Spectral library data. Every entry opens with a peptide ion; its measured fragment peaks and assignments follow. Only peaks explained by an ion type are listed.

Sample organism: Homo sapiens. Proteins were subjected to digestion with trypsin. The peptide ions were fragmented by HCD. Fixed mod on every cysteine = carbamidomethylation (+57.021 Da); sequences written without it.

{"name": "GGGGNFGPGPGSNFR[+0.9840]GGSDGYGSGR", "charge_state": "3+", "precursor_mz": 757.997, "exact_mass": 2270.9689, "data": [[229.094, 3, "b4+"], [326.109, 10, "b5-NH3+"], [343.136, 4, "b5+"], [376.194, 15, "y4+"], [473.176, 20, "b6-NH3+"], [490.203, 8, "b6+"], [529.216, 3, "b7-H2O+"], [530.200, 13, "b7-NH3+"], [539.256, 6, "y5+"], [547.225, 6, "b7+"], [596.278, 33, "y6+"], [683.290, 4, "b9-H2O+"], [684.273, 7, "b9-NH3+"], [711.304, 15, "y7+"], [777.828, 5, "y16-NH3++"], [837.362, 4, "b11-H2O+"], [854.865, 11, "y18-NH3++"], [863.373, 8, "y18++"], [883.374, 6, "y19-NH3++"], [891.890, 8, "y19++"], [894.371, 8, "y10-H2O+"], [912.379, 100, "y10+"], [942.412, 4, "b12+"], [1038.438, 5, "b13-H2O+"], [1052.436, 15, "y11-NH3+"], [1056.447, 8, "b13+"], [1069.464, 6, "y11+"], [1185.512, 4, "b14-H2O+"], [1203.521, 6, "b14+"]]}
P(correct): 90%